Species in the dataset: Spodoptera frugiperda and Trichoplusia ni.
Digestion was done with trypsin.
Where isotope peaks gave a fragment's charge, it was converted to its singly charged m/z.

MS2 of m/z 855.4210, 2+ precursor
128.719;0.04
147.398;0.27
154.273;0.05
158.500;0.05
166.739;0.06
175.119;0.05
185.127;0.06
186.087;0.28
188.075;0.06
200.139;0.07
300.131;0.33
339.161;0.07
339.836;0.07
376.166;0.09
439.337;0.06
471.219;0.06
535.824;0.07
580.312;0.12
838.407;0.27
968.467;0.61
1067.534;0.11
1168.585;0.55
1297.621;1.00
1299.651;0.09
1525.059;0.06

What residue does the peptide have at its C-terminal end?
R, arginine.

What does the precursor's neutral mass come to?
It comes to 1708.827 Da, via (m/z − 1.00728) × 2.

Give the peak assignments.
1297.62 = y11; 968.47 = y8; 1168.59 = y10; 300.13 = b3; 186.09 = b2; 580.31 = y4; 1067.53 = y9; 471.22 = internal NNIE; 175.12 = y1

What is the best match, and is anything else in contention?
- ANNIETVSSVDEIYR, probability 99%

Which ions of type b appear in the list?
b2 and b3.

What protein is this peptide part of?
COP9 signalosome complex subunit 5 (LOC113506680, A0A7E5WWT4, Trichoplusia ni), residues 20 to 34.